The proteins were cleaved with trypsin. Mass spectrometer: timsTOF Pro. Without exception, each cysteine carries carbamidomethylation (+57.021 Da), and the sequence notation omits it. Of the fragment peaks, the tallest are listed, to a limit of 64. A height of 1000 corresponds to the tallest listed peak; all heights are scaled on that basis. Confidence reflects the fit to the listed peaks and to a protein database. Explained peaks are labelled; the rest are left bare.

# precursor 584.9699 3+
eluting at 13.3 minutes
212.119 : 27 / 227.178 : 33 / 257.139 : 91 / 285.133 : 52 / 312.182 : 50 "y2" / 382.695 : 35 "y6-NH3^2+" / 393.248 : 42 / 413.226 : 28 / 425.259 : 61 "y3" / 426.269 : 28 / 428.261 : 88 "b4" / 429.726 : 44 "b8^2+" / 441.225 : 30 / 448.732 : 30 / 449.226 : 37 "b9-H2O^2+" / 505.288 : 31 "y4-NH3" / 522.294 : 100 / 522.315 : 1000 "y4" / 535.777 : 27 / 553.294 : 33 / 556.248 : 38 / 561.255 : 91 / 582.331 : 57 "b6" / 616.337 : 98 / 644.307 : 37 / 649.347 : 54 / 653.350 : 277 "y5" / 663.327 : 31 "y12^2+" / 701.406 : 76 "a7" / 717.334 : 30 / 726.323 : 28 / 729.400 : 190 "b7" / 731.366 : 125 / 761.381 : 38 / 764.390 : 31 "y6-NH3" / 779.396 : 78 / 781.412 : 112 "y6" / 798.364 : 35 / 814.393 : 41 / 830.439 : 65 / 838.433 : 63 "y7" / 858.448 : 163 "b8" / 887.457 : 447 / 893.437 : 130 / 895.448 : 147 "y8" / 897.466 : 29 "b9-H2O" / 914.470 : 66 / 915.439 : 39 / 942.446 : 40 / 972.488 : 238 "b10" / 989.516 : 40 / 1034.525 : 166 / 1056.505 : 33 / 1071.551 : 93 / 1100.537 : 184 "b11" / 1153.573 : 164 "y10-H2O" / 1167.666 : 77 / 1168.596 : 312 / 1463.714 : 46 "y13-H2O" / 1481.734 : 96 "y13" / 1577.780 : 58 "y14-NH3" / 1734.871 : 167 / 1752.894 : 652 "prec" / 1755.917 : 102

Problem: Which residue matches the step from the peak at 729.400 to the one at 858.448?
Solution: Measured gap 129.048 versus residue mass 129.043: a match to glutamate (E).

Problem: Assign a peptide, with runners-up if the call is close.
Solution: GTIRPGFEGGQMPLHR (99%)

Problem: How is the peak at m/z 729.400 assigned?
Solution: The signal at m/z 729.400 is annotated b7: the first 7 residues (GTIRPGF), charge 1+.